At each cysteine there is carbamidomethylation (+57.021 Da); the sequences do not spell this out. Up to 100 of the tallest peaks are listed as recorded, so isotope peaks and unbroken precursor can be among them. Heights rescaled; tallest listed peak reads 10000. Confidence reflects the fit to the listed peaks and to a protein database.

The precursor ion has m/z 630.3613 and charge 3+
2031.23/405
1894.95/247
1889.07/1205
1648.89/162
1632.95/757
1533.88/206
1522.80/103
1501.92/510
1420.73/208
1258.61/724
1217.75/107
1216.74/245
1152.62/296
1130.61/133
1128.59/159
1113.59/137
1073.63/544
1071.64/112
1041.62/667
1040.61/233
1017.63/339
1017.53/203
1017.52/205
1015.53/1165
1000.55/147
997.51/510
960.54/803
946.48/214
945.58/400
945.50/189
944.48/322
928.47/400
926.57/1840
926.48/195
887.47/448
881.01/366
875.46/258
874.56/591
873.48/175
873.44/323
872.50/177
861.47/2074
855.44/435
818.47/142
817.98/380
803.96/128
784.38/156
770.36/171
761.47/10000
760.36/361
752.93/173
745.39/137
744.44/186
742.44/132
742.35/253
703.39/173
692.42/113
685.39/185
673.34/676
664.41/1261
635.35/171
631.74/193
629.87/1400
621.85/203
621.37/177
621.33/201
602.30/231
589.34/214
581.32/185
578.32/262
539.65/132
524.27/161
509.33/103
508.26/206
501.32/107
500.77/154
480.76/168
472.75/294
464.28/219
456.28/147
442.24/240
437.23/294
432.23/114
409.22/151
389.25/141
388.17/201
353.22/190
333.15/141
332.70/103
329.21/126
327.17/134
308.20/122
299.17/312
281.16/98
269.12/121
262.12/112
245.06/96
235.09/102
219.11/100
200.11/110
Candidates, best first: {"GAQMK(+86.04)ASLAALPPLHVAK": "doubtful"}
Observed mass: 1888.062 Da
Fragment assignments:
761.47	y7
664.41	y6
1889.07	p
1015.53	b10
1632.95	y15
673.34	b6
874.56	y8
997.51	b10-H2O
1501.92	y14
855.44	b8-H2O
945.58	y9
881.01	y16^2
760.36	b7
873.44	b8
944.48	b9
437.23	b8^2
472.75	b9^2
742.35	b7-H2O
1216.74	y12
602.30	b5
508.26	b10^2
388.17	b4
926.48	b9-H2O
353.22	int(AALP)
744.44	y7-NH3
872.50	y16-NH3^2
1128.59	b11
742.44	y14-H2O^2
308.20	int(LPP)
1217.75	y12 M+1
332.70	y6^2

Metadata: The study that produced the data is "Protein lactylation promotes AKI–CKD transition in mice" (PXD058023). organism=Mus musculus. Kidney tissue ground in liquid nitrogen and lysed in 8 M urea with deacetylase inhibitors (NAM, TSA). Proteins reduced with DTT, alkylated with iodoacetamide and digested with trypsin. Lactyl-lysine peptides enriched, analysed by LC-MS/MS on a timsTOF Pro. Digestion protease: trypsin. What were the spectra measured on? timsTOF Pro. Fragment m/z values are singly charged equivalents where a charge could be assigned, and as recorded otherwise.